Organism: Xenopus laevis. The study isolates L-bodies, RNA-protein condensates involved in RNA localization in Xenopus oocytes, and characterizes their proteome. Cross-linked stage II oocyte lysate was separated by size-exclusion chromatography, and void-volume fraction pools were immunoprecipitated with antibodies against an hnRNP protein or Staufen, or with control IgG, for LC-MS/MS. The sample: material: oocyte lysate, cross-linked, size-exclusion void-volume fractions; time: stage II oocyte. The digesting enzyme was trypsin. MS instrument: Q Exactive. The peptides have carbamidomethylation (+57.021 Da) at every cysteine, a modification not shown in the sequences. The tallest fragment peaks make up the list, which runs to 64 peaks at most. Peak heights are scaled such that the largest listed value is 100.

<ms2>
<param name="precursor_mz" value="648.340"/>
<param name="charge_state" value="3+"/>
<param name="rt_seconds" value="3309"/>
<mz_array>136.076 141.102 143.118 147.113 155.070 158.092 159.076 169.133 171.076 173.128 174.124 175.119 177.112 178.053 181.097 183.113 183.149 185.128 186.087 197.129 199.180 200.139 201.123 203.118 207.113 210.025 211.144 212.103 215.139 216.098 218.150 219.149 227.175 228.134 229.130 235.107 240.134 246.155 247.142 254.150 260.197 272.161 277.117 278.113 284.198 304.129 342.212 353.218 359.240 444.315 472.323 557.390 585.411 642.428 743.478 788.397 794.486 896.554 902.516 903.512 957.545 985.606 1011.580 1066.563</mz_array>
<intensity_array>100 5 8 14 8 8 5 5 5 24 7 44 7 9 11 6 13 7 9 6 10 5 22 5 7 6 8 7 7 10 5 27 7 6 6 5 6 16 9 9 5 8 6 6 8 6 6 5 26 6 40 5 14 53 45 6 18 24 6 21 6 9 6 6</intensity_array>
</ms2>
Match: VGLTNYASAYCTGLLLAR - 0.99
Modified residues: only the fixed ones
Calculated monoisotopic mass: 1941.9982 Da
Matched intensity: 59%
Backbone bonds with an ion: 9 of 17
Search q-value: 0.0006
Order taken from the database: V1-A9
Marked peaks:
m/z 136.076: imm Y
m/z 158.092: y1-NH3
m/z 159.076: internal AS
m/z 175.119: y1
m/z 185.128: internal LA
m/z 197.129: internal LT-H2O
m/z 199.180: internal LL-CO
m/z 207.113: internal YA-CO
m/z 215.139: internal LT
m/z 216.098: internal TN
m/z 227.175: internal LL
m/z 229.130: y2-NH3
m/z 235.107: internal YA
m/z 246.155: y2
m/z 254.150: internal GLT-H2O
m/z 272.161: internal GLT
m/z 278.113: internal NY
m/z 284.198: internal GLL
m/z 342.212: y3-NH3
m/z 353.218: b4-H2O
m/z 359.240: y3
m/z 472.323: y4
m/z 585.411: y5
m/z 642.428: y6
m/z 743.478: y7
m/z 788.397: b8-H2O
m/z 903.512: y8
m/z 1066.563: y9